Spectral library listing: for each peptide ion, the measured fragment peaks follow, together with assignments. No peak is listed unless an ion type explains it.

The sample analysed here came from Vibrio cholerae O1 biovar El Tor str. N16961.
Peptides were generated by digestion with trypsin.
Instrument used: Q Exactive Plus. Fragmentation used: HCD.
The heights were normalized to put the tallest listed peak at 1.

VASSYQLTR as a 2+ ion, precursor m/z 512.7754
925.471 [0.41] <y8+>
907.460 [0.06] <y8-H2O+>
854.434 [1.00] <y7+>
837.413 [0.04] <y7-NH3+>
836.424 [0.04] <y7-H2O+>
767.402 [0.26] <y6+>
680.371 [0.22] <y5+>
517.308 [0.20] <y4+>
500.282 [0.03] <y4-NH3+>
389.249 [0.11] <y3+>
292.128 [0.04] <int YQ>
276.165 [0.07] <y2+>
258.144 [0.03] <b3+>
175.118 [0.12] <y1+>
171.112 [0.31] <b2+>
143.118 [0.42] <a2+>
136.075 [0.12] <Y immonium>
101.071 [0.03] <Q immonium>
Certainty: 99%